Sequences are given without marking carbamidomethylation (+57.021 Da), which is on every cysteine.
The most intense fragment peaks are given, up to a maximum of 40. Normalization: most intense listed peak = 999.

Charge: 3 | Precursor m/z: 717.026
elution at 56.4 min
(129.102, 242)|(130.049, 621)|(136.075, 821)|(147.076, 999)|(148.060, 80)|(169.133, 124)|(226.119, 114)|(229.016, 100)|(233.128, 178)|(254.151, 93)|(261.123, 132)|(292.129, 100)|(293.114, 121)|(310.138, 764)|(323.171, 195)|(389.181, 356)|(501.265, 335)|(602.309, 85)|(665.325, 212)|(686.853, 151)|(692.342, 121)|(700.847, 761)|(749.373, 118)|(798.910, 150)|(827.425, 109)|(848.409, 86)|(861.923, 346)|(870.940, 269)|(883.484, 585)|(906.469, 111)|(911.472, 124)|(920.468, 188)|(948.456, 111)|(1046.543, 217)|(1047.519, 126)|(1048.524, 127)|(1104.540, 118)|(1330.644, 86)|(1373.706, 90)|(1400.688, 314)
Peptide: KESGRFQDVGPQAPVGSVYQ
Match probability: 99%
Close rivals: none close
Molecular formula: C94H145N27O31 | Share of listed intensity explained: 66% | Bonds covered: 10 of 19 | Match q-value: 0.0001 | Protein match: Drebrin-like protein (DBNL, Q9UJU6) | Protein positions: 144-163 | Measured neutral mass: 2148.056 Da | Residues whose order the peaks leave open: K1-D8, P11-Q12, P14-V15
Peak annotations:
ion	m/z
y1-NH3	130.049
immonium Y	136.075
y1	147.076
internal-PQ	226.119
internal-VGP	254.151
y2-H2O	292.129
y2-NH3	293.114
y2	310.138
b12(2+)	665.325
b13(2+)	700.847
y7	749.373
b15(2+)	798.910
b16(2+)	827.425
b17-H2O(2+)	861.923
b17(2+)	870.940
b18(2+)	920.468
b8	948.456
b9	1047.519
b9+i	1048.524
b10	1104.540
b13	1400.688
Probable co-eluting peptide: PYQYPALTPEQK, charge 2, m/z 717.86; its peaks: b2 261.123, b3 389.181, y4 501.265, y5 602.309, y8 883.484, y9 1046.543

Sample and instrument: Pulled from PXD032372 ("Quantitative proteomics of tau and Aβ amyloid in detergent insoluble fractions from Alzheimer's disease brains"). Species sampled: Homo sapiens. Sample details: material: frontal cortex; clinical group: Alzheimer's disease. Protease used: Lys-N. The measurements used Orbitrap Eclipse as the mass spectrometer and HCD for fragmentation.